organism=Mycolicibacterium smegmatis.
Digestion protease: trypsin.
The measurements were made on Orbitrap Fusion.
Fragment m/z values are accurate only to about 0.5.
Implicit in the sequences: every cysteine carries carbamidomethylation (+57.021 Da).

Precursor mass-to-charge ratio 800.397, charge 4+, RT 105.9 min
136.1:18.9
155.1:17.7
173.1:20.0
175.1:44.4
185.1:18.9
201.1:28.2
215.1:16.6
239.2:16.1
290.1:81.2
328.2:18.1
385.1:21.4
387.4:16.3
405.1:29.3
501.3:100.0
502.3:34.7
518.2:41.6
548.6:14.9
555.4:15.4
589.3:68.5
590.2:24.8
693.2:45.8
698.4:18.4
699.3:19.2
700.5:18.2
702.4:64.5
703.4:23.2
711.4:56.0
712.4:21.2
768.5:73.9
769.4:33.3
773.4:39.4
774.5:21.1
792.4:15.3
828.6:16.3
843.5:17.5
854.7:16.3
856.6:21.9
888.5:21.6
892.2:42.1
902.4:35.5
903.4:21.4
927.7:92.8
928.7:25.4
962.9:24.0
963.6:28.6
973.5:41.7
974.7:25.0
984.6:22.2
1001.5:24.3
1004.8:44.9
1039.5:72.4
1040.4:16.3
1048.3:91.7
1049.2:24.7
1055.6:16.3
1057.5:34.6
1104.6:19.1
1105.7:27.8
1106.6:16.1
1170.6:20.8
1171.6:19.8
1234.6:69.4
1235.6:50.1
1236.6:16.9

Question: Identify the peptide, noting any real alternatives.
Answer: (ac)-TILDNVNHGLDPHDAGAAATSIAEAIALDDR 0.99

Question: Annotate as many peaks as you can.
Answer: y1 at 175.1 | y2 at 290.1 | y3 at 405.1 | y4 at 518.2 | y5 at 589.3 | y6 at 702.4 | y7 at 773.4 | y7 2+ at 387.4 | y8 at 902.4 | y9 at 973.5 | b6 at 698.4 | b11 at 1234.6 | b14 2+ at 792.4 | b16 2+ at 856.6 | b17 2+ at 892.2 | b18 2+ at 927.7 | b19 2+ at 962.9 | b21 2+ at 1057.5 | b2-H2O at 239.2 | b22-H2O 2+ at 1104.6 | y5 M+1 at 590.2 | y6 M+1 at 703.4 | y7 M+1 at 774.5 | y8 M+1 at 903.4 | y9 M+1 at 974.7 | b11 M+1 at 1235.6

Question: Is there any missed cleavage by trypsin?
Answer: Zero.

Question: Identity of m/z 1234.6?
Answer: m/z 1234.6 = b11; the first 11 residues (TILDNVNHGLD), charge 1+.